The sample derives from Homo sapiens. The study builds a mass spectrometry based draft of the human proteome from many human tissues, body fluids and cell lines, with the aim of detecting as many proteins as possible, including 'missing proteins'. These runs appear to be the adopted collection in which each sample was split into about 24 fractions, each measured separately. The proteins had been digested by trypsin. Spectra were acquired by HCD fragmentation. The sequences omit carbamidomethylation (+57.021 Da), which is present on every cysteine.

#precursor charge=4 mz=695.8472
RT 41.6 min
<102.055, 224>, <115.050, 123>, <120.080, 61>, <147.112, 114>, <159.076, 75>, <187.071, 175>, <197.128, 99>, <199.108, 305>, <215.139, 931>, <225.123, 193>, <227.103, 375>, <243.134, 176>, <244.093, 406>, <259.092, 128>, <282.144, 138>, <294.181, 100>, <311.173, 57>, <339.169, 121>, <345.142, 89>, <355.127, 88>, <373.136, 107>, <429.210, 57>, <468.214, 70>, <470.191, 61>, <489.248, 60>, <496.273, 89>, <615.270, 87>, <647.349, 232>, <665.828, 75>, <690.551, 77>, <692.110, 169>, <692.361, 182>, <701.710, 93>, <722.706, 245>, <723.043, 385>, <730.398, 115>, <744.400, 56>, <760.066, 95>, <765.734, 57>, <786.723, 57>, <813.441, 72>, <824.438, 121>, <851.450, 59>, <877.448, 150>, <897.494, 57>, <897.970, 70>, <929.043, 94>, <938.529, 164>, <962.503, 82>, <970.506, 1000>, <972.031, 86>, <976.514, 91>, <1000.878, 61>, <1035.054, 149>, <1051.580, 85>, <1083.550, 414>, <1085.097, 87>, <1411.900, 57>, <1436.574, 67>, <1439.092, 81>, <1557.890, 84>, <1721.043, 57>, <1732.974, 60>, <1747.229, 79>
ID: ELGGEEPEPSLREGPGGLVM[Oxidation]EGHLFK, 0.90
PTMs: oxidation on M20 | Formula: C121H190N32O41S | Theoretical neutral mass: 2779.3487 Da | Precursor mass error: +4.0 ppm | Matched intensity: 66% | Protein's organism: Homo sapiens | Precursor neutral mass: 2779.360 Da | Order not fixed by the main ion series: E1-L2, G3-E5, P7-E8, P9-M20, E21-L24
Matched peaks:
  102.055 a1
  115.050 internal-GG
  120.080 imm. F
  147.112 y1
  159.076 internal-GE-CO
  187.071 internal-GE
  199.108 internal-EP-CO
  215.139 a2
  225.123 b2-H2O
  227.103 internal-EP
  243.134 b2
  244.093 internal-GGE
  259.092 internal-EE
  282.144 b3-H2O
  294.181 y2
  339.169 b4-H2O
  373.136 internal-GGEE
  468.214 b5-H2O
  615.270 b6
  647.349 y18^3
  722.706 y20^3
  723.043 y20^3 iso1
  730.398 y6
  765.734 y21^3
  970.506 y18^2
  1083.550 y20^2